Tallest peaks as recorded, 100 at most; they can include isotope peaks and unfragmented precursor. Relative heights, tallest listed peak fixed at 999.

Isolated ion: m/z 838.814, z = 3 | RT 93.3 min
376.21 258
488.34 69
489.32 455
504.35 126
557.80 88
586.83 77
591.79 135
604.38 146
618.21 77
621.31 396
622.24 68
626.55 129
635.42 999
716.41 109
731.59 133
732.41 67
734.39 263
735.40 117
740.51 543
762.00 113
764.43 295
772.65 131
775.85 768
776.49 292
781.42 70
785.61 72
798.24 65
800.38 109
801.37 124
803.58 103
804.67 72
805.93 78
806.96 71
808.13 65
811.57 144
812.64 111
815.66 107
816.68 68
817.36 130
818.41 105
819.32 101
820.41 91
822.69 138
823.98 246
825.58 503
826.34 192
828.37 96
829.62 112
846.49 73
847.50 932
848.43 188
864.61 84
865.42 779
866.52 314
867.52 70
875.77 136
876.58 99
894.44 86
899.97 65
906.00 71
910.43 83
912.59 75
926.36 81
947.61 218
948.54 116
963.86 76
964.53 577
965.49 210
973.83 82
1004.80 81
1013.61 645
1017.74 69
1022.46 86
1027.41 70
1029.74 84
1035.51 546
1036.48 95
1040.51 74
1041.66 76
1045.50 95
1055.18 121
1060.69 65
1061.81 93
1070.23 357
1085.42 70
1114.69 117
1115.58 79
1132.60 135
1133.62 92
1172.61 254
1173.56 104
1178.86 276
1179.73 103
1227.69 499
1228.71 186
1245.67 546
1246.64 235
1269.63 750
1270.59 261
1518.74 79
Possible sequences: {"(tmt)-YIDLLPTSLPHAVTC(cam)DIK(tmt)": 0.99}
Calculated monoisotopic mass: 2513.3969 Da
Share of listed intensity explained: 67%
Backbone bonds with an ion: 15 of 17
Observed mass: 2513.420 Da
Residues whose order the peaks leave open: I2-D3, P6-T7
Annotation: 376.21 = y1+, 488.34 = b2-H2O+, 489.32 = y2+, 586.83 = y8++, 604.38 = y3+, 621.31 = b3+, 622.24 = b3+ isotope, 635.42 = y9++, 716.41 = b4-H2O+, 731.59 = b11-H2O++, 734.39 = b4+, 740.51 = b11++, 764.43 = y4+, 775.85 = b12++, 825.58 = b13++, 847.50 = b5+, 865.42 = y5+, 866.52 = y5+ isotope, 947.61 = y15++, 964.53 = y6+, 965.49 = y6+ isotope, 1013.61 = b16++, 1035.51 = y7+, 1036.48 = y7+ isotope, 1045.50 = b7+, 1061.81 = y17++, 1070.23 = b17++, 1114.69 = b8-H2O+, 1115.58 = b8-H2O+ isotope, 1132.60 = b8+, 1133.62 = b8+ isotope, 1172.61 = y8+, 1173.56 = y8+ isotope, 1227.69 = b9-H2O+, 1228.71 = b9-H2O+ isotope, 1245.67 = b9+, 1246.64 = b9+ isotope, 1269.63 = y9+, 1270.59 = y9+ isotope

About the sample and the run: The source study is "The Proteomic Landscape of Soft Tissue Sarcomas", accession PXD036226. Sample organism: Homo sapiens. Recorded for this sample: material: formalin-fixed paraffin-embedded tumour tissue; clinical group: soft tissue sarcoma; mixed: 10 sarcoma patient samples plus pooled reference; fraction: high-pH fraction 05. Digestion was done with trypsin. Instrument and fragmentation method: Orbitrap Fusion Lumos, CID. Low-resolution MS/MS; allow 0.5 m/z on fragment masses.